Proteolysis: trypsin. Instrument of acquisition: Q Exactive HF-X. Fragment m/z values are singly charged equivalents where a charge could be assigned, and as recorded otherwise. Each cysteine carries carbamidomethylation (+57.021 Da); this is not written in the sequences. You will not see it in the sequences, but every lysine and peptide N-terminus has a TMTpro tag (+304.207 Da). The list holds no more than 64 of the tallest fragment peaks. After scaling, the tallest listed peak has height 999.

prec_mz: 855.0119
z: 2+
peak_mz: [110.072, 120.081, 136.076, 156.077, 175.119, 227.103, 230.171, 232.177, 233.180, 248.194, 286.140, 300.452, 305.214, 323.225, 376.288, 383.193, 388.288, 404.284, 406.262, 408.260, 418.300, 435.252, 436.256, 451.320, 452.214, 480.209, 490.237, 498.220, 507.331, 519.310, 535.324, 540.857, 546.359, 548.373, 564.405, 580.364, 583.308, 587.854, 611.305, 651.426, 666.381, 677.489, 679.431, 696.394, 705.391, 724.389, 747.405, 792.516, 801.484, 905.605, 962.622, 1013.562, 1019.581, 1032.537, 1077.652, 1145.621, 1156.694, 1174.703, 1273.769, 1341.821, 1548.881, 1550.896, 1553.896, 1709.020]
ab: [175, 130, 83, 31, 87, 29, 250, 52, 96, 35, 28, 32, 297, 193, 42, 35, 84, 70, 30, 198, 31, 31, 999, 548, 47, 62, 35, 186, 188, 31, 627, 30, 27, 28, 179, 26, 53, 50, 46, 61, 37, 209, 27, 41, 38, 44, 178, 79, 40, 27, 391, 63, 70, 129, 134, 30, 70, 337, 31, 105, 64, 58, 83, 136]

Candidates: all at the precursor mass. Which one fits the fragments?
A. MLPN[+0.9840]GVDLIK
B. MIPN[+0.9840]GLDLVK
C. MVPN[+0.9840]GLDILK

MVPN[+0.9840]GLDILK, listed as C.

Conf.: confident, 99%
Ion assignments:
internal N[+0.9840]GL 286.140
tag ion 305.214
internal PN[+0.9840]GL 383.193
a1 408.260
b1 436.256
y1 451.320
internal PN[+0.9840]GLD 498.220
a2 507.331
b2 535.324
y2 564.405
y8++ 587.854
internal PN[+0.9840]GLDI 611.305
y3 677.489
b4 747.405
y4 792.516
y5 905.605
y6 962.622
b7 1032.537
y7 1077.652
b8 1145.621
y8-H2O 1156.694
y8 1174.703
y9 1273.769
prec 1709.020